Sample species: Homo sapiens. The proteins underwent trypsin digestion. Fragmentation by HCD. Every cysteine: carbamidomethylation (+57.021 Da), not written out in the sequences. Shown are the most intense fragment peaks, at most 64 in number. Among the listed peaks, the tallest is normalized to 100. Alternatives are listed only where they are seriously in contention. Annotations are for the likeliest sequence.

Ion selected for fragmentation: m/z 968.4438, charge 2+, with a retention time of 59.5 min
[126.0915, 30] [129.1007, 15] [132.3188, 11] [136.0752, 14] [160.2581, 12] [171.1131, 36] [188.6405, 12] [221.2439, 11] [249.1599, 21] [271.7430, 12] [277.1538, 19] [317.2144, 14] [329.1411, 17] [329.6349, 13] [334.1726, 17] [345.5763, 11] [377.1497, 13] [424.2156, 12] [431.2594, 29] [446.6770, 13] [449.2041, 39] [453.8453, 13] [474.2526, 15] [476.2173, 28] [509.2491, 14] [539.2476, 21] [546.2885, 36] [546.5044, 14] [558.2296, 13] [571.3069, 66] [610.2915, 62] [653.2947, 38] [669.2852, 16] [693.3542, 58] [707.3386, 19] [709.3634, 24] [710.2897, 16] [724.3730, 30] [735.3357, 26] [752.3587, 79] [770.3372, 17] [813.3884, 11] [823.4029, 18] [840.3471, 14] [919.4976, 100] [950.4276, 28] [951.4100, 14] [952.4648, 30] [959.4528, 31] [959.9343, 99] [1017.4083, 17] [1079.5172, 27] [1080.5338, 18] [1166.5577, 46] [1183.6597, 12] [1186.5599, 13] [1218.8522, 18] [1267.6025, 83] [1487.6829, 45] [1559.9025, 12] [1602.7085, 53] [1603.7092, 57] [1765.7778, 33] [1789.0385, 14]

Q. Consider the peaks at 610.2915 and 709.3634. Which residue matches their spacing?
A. The step is 99.0719; valine (V) has residue mass 99.0684 and matches it.

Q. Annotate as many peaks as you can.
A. y4+ at 509.2491, y5+ at 610.2915, y6+ at 709.3634, y8+ at 919.4976, y9+ at 1079.5172, y10+ at 1166.5577, y11+ at 1267.6025, y13+ at 1487.6829, y14+ at 1602.7085, y15+ at 1765.7778, b1+ at 171.1131, b2+ at 334.1726, b3+ at 449.2041, b5+ at 669.2852, b6+ at 770.3372, b8+ at 1017.4083, y12-NH3++ at 707.3386, y13-H2O++ at 735.3357, b7-NH3+ at 840.3471, precursor-H2O++ at 959.4528, precursor-NH3++ at 959.9343, imm. Y at 136.0752, y14+ iso1 at 1603.7092

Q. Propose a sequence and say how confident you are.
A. (ac)-KYDGYTSCPLVTGYNR, 0.99

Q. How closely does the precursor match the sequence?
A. The expected m/z is 968.4489, making the error -5.3 ppm.